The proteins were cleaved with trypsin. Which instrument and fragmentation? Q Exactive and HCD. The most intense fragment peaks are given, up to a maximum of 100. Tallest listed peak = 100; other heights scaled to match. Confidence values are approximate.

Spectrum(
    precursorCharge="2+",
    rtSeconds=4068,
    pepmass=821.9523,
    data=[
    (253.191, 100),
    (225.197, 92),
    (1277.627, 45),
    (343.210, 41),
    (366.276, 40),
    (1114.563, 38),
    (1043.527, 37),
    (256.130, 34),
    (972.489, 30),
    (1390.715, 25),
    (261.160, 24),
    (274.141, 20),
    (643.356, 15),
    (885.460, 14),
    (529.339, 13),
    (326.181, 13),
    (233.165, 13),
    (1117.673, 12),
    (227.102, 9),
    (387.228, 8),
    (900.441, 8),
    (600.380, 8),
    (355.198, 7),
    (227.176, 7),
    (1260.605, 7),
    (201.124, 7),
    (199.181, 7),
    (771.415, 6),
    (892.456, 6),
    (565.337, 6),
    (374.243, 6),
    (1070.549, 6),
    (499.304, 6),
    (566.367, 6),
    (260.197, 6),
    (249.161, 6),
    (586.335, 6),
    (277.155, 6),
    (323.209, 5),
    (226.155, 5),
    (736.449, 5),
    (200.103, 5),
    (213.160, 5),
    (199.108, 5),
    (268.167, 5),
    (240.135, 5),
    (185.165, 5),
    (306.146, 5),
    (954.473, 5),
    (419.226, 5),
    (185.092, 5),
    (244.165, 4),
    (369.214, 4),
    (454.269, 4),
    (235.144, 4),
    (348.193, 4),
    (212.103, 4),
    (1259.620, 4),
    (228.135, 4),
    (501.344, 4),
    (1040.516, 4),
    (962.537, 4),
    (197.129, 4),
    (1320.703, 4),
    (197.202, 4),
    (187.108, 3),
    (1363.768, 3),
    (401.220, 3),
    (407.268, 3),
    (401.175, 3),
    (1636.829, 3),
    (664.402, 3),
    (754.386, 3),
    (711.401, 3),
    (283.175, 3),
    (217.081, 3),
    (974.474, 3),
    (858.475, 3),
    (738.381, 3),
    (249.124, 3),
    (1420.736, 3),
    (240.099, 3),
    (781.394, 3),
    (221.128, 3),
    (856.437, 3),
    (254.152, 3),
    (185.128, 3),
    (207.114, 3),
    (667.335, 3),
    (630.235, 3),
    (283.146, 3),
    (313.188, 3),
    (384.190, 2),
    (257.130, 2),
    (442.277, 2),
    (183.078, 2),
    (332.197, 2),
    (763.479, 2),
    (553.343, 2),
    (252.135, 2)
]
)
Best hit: [+26.0157]-LLIYAASNQGSGVPAR
Match probability: 0.90
Not ruled out: n/a
Theoretical neutral mass: 1641.8839 Da | Precursor mass error: +3.8 ppm | Intensity explained: 62% | Bond coverage: 12 of 15 | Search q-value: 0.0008
Labelled peaks: [(253.191, "b2"), (225.197, "a2"), (1277.627, "y13"), (343.210, "y3"), (366.276, "b3"), (1114.563, "y12"), (1043.527, "y11"), (972.489, "y10"), (1390.715, "y14"), (643.356, "y7"), (885.460, "y9"), (529.339, "b4"), (326.181, "y3-NH3"), (600.380, "b5"), (227.176, "LI internal"), (1260.605, "y13-NH3"), (199.181, "LI-CO internal"), (771.415, "y8"), (499.304, "y5"), (249.161, "IY-CO internal"), (586.335, "y6"), (277.155, "IY internal"), (268.167, "VPA internal"), (306.146, "YAA internal"), (954.473, "y10-H2O"), (348.193, "IYA internal"), (1259.620, "y13-H2O"), (501.344, "a4"), (197.129, "VP internal"), (754.386, "y8-NH3"), (254.152, "GVP internal"), (442.277, "y4")]